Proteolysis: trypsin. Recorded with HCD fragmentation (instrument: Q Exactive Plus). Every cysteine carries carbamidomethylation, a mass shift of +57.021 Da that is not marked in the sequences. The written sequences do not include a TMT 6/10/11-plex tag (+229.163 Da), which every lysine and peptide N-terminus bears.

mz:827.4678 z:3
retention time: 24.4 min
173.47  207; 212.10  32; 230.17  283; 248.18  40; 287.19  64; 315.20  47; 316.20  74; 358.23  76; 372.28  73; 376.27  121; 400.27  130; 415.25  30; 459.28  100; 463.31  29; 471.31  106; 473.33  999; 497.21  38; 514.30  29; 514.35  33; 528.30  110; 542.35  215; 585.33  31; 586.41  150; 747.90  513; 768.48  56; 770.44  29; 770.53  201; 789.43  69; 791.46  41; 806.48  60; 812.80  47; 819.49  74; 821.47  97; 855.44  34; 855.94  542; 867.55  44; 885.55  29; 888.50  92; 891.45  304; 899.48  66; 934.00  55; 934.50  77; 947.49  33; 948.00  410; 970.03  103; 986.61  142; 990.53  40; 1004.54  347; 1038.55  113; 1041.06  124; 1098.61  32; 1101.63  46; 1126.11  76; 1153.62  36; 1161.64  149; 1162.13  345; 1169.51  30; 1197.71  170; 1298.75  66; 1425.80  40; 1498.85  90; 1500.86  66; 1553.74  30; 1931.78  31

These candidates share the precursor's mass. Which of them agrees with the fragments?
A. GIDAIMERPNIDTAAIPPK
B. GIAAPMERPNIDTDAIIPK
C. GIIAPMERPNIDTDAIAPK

Answer: B

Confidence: very strong
Labelled peaks: 212.10 is int PN, 230.17 is intact tag, 287.19 is b1, 372.28 is a2, 376.27 is y1, 400.27 is b2, 471.31 is b3, 473.33 is y2, 514.35 is a4, 528.30 is b8++, 542.35 is b4, 586.41 is y3, 747.90 is b12++, 770.44 is b6, 770.53 is y5, 791.46 is y12++, 821.47 is precursor-H2O+++, 855.94 is b14++, 867.55 is y6-H2O, 885.55 is y6, 891.45 is b15++, 899.48 is b7, 948.00 is b16++, 970.03 is y15++, 986.61 is y7, 1004.54 is b17++, 1038.55 is b8-NH3, 1041.06 is y17++, 1101.63 is y8, 1425.80 is y11